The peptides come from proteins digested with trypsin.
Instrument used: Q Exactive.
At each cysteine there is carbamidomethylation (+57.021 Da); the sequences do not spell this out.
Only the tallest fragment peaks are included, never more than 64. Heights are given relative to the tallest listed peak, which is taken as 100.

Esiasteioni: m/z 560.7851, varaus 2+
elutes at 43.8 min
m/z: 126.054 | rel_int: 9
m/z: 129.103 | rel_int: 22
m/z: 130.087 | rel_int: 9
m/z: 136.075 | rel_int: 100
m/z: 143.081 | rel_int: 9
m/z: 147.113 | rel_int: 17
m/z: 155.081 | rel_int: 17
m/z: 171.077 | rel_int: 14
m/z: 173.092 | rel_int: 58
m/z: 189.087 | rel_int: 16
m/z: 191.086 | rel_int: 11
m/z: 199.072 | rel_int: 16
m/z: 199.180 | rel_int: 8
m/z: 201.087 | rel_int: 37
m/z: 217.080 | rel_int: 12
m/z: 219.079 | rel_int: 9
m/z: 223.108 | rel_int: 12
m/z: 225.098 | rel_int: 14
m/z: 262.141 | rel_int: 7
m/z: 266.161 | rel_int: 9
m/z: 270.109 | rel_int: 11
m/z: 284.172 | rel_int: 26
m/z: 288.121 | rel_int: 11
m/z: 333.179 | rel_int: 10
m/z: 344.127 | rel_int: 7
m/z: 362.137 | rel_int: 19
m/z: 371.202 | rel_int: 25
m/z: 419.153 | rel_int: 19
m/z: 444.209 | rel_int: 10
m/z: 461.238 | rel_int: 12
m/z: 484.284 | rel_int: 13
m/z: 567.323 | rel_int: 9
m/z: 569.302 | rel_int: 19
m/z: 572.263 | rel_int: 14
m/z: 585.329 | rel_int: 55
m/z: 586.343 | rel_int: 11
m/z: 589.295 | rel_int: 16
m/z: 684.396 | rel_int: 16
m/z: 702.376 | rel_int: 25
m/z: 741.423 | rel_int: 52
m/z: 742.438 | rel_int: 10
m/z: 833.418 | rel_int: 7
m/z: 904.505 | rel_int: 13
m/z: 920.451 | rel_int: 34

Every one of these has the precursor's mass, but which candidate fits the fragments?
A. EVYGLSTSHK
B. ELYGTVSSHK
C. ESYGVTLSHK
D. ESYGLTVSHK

Option C. Matches (b and y ions) = 3 for A, 3 for B, 9 for C and 7 for D.

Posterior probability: 99%
Assignments:
129.103 y1-H2O
130.087 y1-NH3
136.075 imm. Y
147.113 y1
189.087 a2
199.072 b2-H2O
217.080 b2
225.098 int SH
266.161 y2-H2O
284.172 y2
362.137 b3-H2O
371.202 y3
419.153 b4-H2O
484.284 y4
567.323 y5-H2O
585.329 y5
684.396 y6
741.423 y7
904.505 y8
Looks chimeric with: AESMLQQADK, 2+, precursor 560.77. Ions: b2 201.087, y2 262.141, y5 589.295, y6 702.376, y7 833.418, y8 920.451